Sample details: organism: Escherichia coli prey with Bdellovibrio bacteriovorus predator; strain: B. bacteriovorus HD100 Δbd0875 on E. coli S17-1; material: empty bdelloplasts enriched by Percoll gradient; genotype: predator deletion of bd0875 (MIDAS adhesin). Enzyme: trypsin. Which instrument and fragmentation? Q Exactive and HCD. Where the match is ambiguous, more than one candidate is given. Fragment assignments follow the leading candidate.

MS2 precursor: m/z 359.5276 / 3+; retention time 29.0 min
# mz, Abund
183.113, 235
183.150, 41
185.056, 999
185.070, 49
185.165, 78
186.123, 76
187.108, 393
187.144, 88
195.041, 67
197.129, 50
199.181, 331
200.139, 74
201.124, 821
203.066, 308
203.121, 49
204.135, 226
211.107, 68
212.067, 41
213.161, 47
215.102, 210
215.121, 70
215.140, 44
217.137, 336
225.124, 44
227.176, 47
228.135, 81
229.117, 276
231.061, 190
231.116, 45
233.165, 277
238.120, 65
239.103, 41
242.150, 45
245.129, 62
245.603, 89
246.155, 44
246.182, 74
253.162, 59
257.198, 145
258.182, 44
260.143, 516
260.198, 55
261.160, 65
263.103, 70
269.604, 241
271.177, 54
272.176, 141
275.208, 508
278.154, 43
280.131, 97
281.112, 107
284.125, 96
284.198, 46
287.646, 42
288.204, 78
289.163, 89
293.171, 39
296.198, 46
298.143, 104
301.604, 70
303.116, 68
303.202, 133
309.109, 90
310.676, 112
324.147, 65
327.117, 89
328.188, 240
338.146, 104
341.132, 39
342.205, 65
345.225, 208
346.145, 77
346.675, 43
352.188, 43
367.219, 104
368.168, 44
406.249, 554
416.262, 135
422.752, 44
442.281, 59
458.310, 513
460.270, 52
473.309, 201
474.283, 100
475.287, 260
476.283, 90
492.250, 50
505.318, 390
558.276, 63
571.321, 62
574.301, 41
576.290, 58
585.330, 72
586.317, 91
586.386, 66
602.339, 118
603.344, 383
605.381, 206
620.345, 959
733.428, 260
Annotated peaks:
275.208 → y2+
406.249 → y3+
505.318 → y4+
253.162 → y4++
620.345 → y5+
310.676 → y5++
733.428 → y6+
367.219 → y6++
231.061 → b2+
257.198 → y2-H2O+
258.182 → y2-NH3+
602.339 → y5-H2O+
203.066 → a2+
328.188 → IDV internal
342.205 → DII internal
346.145 → DVM internal
Best candidate: DDIIDVMKK
Assignment confidence: 0.99
Formula: C46H81N11O16S
Monoisotopic mass: 1075.5583 Da
Matched intensity: 27%
Neutral mass: 1075.561 Da
Residues the ladder does not order: none